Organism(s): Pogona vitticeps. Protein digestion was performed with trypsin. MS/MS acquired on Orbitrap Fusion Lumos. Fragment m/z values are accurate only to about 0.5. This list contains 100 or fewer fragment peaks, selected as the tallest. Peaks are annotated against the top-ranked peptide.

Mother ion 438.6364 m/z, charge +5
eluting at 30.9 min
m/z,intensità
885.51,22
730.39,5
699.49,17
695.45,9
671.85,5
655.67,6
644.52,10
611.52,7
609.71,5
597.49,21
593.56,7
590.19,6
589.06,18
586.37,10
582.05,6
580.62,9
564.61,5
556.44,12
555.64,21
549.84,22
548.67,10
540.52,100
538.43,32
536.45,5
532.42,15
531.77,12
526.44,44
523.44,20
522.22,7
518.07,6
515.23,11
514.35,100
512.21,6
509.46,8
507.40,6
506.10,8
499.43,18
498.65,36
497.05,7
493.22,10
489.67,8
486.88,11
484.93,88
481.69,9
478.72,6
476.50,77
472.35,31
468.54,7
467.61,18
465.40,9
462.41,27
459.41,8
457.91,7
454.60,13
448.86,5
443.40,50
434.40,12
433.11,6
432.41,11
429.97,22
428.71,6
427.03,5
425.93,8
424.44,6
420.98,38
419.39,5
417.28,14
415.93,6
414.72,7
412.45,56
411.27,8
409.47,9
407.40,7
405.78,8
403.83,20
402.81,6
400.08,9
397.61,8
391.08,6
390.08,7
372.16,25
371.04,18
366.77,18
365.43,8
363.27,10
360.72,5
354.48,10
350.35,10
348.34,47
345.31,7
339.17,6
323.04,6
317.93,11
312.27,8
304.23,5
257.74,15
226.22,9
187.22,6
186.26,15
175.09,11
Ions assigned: y4 = 514.35 | b9(2+) = 540.52 | b8(2+) = 476.50 | b7(2+) = 412.45 | y8(2+) = 443.40 | b6(2+) = 348.34 | y8 = 885.51 | b10(2+) = 589.06 | y6 = 699.49 | y3 = 417.28 | y4+i = 515.23 | y1 = 175.09 | y6(2+) = 350.35 | b4-H2O = 465.40 | b6 = 695.45 | y9(2+) = 507.40 | y2 = 304.23
Candidate peptides:
* IGRRPDQQQPQGEGKPIER, very strong
Modifications: none
Chemical formula: C91H153N33O30
Monoisotopic mass: 2188.1461 Da
Precursor mass error: -0.2 ppm
Backbone bonds with an ion: 11 of 18
Source protein: SERPINE1 mRNA-binding protein 1 isoform X1 (SERBP1, A0A6J0TVA7)
Location: 143-161
Species: Pogona vitticeps
Measured neutral mass: 2188.146 Da